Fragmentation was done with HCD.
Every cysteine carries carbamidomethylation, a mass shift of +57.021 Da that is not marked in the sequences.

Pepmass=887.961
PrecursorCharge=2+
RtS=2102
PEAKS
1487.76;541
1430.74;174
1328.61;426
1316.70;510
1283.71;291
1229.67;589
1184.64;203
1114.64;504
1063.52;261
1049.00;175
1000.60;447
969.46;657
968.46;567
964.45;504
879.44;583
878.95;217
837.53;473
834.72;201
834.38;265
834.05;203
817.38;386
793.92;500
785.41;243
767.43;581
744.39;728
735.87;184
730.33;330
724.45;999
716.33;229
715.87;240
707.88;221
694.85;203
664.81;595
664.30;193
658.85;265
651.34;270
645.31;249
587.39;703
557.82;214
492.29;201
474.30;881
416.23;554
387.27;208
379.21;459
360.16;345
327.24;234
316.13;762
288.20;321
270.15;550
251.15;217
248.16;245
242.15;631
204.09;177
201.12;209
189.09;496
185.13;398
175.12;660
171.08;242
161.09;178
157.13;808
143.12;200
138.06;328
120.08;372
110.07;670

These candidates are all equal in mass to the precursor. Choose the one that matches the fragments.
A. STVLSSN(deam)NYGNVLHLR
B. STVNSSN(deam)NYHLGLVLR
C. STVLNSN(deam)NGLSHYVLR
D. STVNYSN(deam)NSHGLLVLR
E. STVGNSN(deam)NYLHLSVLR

Answer: E, STVGNSN(deam)NYLHLSVLR. Matches (b and y ions) = 6 for A, 7 for B, 7 for C, 7 for D and 19 for E.

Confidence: 99%
Assignments: y1 +R at 175.12; y2 +L at 288.20; y3 +V at 387.27; y4 +S at 474.30; y5 +L at 587.39; y6 +H at 724.45; y7 +L at 837.53; y8 +Y at 1000.60; y9 +N at 1114.64; y9 2+ at 557.82; y10 +N(deam) at 1229.67; y11 +S at 1316.70; y11 2+ at 658.85; y12 +N at 1430.74; y12 2+ at 715.87; y13 +G at 1487.76; y13 2+ at 744.39; y14 2+ +V at 793.92; b2 +ST at 189.09; y8-NH3 2+ at 492.29; y13-NH3 2+ at 735.87; y14-NH3 2+ at 785.41; b2-H2O at 171.08; b3-H2O at 270.15; a2 at 161.09; p-H2O 2+ at 878.95; p-NH3 2+ at 879.44; internal TV at 201.12; internal LH at 251.15; imm(H) at 110.07